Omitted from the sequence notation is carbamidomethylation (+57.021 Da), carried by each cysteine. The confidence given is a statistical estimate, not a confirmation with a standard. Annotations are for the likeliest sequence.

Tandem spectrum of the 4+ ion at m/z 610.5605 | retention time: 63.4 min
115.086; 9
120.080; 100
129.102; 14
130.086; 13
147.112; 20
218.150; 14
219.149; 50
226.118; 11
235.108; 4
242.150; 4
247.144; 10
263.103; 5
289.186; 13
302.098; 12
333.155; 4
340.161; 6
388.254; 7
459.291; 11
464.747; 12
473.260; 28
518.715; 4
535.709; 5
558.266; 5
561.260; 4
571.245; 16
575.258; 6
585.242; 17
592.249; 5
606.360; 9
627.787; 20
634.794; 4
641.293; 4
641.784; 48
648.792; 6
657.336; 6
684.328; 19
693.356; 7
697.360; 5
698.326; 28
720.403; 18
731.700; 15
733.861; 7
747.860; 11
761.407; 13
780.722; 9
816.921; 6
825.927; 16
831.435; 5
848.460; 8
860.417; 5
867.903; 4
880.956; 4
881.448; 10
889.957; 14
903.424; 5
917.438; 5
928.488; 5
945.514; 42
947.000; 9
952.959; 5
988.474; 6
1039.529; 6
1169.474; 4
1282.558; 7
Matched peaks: {"immonium F": 120.080, "y1-H2O": 129.102, "y1-NH3": 130.086, "y1": 147.112, "y2": 218.150, "a2": 219.149, "internal PQ": 226.118, "internal FD-CO": 235.108, "internal LQ": 242.150, "b2": 247.144, "internal FD": 263.103, "y3": 289.186, "internal DGE": 302.098, "internal NFA": 333.155, "internal PQN": 340.161, "y4": 388.254, "y5": 459.291, "y9-NH3 2+": 464.747, "y9 2+": 473.260, "internal PQNFA": 558.266, "y6": 606.360, "internal PQNFAV": 657.336, "y7": 720.403, "y16-H2O 2+": 816.921, "y16 2+": 825.927, "y8-NH3": 831.435, "y8": 848.460, "y17-H2O 2+": 880.956, "y17-NH3 2+": 881.448, "y17 2+": 889.957, "y9-NH3": 928.488, "y9": 945.514, "y20 2+": 1039.529, "b11": 1169.474, "b12": 1282.558}
Peptide: VFDGELQEGGVLIVPQNFAVAAK, carrying a calcium ion in place of two protons (+37.947 Da) at an undetermined site
Confidence: 0.90
Observed mass: 2438.213 Da

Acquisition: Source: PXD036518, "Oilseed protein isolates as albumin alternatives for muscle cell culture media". The sample: organism: Glycine max; material: soybean protein isolate; extract: alkaline extraction, acid precipitation, soluble at pH 7.2, ultrafiltration 3 kDa. Proteins were proteolysed with trypsin. Instrument and fragmentation method: Orbitrap Exploris 480, HCD.